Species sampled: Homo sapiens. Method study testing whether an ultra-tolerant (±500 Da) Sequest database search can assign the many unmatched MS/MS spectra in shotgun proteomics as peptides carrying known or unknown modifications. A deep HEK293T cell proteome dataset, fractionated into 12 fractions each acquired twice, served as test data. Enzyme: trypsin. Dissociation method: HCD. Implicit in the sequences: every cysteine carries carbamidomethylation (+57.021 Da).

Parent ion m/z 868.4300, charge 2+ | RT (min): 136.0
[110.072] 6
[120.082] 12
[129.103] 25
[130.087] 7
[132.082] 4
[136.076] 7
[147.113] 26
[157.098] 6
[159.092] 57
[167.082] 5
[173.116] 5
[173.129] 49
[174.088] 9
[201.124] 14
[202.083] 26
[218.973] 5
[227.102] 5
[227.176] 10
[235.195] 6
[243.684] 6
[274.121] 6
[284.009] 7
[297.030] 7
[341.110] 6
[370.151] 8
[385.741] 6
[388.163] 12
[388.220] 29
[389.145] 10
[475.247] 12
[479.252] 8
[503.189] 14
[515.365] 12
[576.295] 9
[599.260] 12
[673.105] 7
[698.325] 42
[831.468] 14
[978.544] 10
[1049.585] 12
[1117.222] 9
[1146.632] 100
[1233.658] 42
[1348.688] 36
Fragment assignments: 147.113 y_1 | 515.365 y_4 | 831.468 y_7 | 978.544 y_8 | 1049.585 y_9 | 1146.632 y_10 | 1233.658 y_11 | 1348.688 y_12 | 202.083 b_2 | 388.163 b_3 | 503.189 b_4 | 129.103 y_1-H2O | 130.087 y_1-NH3 | 370.151 b_3-H2O | 174.088 a_2 | 274.121 int. SW | 389.145 int. SWD | 120.082 Imm-F | 159.092 Imm-W
Top candidate: NSWDSPAFSNDVIRK
Probability: 90%
Modifications: none; Precursor error: +7.4 ppm; Intensity explained: 61%; Protein: IQ motif and SEC7 domain-containing protein 1 (IQSEC1, Q6DN90); Residues: 511-525; Organism: Homo sapiens; Observed mass: 1734.845 Da